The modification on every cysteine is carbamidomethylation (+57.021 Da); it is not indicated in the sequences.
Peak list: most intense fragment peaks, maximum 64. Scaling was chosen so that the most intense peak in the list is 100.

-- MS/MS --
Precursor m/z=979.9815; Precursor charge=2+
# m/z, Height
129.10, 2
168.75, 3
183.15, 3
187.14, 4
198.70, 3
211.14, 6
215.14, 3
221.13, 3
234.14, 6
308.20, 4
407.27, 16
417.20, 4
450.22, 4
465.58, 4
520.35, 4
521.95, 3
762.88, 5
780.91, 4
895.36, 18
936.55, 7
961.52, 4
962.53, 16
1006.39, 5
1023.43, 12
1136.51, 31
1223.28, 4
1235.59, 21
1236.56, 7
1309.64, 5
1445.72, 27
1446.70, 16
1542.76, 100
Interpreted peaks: [(1542.76, "y14"), (1136.51, "y10"), (1445.72, "y13"), (1235.59, "y11"), (895.36, "y8"), (407.27, "int PPIV"), (1023.43, "y9"), (936.55, "b9"), (211.14, "int PI"), (234.14, "y2"), (762.88, "y14-18^2"), (1006.39, "y9-17"), (450.22, "y4"), (308.20, "int PPI"), (417.20, "b4"), (520.35, "int PPIVI"), (187.14, "a2"), (183.15, "int PI-28"), (215.14, "b2"), (129.10, "y1-18")]
Possible peptides:
- LTDSPPIVIQSDENTDSK 0.99
Modifications: none | Elemental formula: C82H135N21O34 | Error: +0.2 ppm | Intensity explained: 80% | Bonds covered: 9 of 17 | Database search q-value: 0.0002

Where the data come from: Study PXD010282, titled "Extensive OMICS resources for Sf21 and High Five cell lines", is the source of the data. The study's record names Spodoptera frugiperda and Trichoplusia ni. Sample conditions: strain: High Five; material: cells; extract: tryptic peptides, high pH reversed-phase prefractionated; method: MaxQuant Andromeda peak list, HCD FTMS. Proteins were subjected to digestion with trypsin. Fragment peaks have been charge-reduced to 1+ wherever their charge could be determined.